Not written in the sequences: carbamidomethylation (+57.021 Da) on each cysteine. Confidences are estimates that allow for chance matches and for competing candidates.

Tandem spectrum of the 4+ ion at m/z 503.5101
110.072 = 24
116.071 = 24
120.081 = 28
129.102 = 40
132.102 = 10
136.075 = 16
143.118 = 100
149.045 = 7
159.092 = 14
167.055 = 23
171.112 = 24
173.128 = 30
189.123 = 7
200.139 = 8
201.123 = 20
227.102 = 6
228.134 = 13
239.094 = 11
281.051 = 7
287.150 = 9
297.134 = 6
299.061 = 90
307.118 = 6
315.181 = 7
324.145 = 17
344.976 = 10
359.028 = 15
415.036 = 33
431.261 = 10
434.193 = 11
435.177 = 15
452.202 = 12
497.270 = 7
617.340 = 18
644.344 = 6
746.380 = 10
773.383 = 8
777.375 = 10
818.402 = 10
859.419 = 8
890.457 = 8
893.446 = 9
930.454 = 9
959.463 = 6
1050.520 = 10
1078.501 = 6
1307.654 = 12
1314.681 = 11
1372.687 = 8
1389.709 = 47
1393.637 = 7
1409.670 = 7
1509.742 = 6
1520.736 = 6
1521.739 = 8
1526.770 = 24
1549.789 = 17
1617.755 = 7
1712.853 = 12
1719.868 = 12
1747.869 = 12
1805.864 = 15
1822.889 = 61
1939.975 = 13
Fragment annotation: y2 (189.12) | y4 (431.26) | y5 (617.34) | y6 (746.38) | y7 (893.45) | y12 (1389.71) | y13 (1526.77) | y14 (1712.85) | y16 (1939.98) | b2 (171.11) | b15 (1822.89) | y12-NH3 (1372.69) | y13-NH3 (1509.74) | b8-NH3 (959.46) | b15-NH3 (1805.86) | a2 (143.12) | KA internal (200.14) | PE internal (227.10) | VQ internal (228.13) | WK internal (315.18) | WH internal (324.15) | QWH internal (452.20) | PEKAA internal (497.27) | imm H (110.07) | imm F (120.08) | imm W (159.09)
Interpretation: AVQWHPEKAAFEWKNLG (very high)
Modifications: none; Elemental formula: C95H135N25O24; Calculated mass: 2010.0112 Da; Mass error: +0.1 ppm; Bond coverage: 10 of 16; Protein's organism: Mus musculus; Measured neutral mass: 2010.011 Da; Order not fixed by the main ion series: P6-A10, K14-N15, L16-G17

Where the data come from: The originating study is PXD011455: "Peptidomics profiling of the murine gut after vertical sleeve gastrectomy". Taxonomy: Mus musculus. Conditions of this sample: extract: 80% acetonitrile supernatant, HLB solid phase extraction, reduced and alkylated peptides. Take into account that no protease digestion was applied to these peptides. Tandem mass spectra were obtained on Q Exactive.